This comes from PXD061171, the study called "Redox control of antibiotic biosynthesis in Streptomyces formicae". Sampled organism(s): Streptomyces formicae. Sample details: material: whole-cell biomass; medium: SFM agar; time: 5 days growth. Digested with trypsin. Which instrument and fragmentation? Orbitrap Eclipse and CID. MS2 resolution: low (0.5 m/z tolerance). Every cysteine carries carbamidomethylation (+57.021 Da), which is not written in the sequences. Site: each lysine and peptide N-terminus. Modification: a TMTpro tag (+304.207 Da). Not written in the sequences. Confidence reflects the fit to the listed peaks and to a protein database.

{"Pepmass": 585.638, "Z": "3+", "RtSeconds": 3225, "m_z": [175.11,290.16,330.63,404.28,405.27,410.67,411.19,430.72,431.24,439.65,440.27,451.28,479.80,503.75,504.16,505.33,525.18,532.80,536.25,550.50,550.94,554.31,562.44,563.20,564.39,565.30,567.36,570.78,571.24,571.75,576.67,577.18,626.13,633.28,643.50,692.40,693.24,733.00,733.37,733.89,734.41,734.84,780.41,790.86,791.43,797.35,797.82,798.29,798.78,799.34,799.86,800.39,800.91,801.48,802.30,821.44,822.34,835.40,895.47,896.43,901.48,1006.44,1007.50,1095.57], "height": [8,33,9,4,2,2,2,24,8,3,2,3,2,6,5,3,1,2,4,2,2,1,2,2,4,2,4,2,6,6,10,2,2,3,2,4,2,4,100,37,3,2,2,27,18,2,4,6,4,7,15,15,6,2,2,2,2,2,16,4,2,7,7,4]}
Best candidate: VTQFDAEVRDDR
Reliability: high, 99%
Could also be: none found
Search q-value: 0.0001 | Protein match: Aminomethyltransferase (gcvT, A0A291QGS8) | Protein's organism: Streptomyces formicae | Neutral mass: 1753.892 Da
Fragment ions:
| m/z | ion |
|---|---|
| 175.11 | y1 |
| 290.16 | y2 |
| 330.63 | y5^2+ |
| 404.28 | b1 |
| 430.72 | y7^2+ |
| 633.28 | b3 |
| 733.37 | b10^2+ |
| 790.86 | b11^2+ |
| 895.47 | b5 |
| 896.43 | b5 isotope |
| 1095.57 | b7 |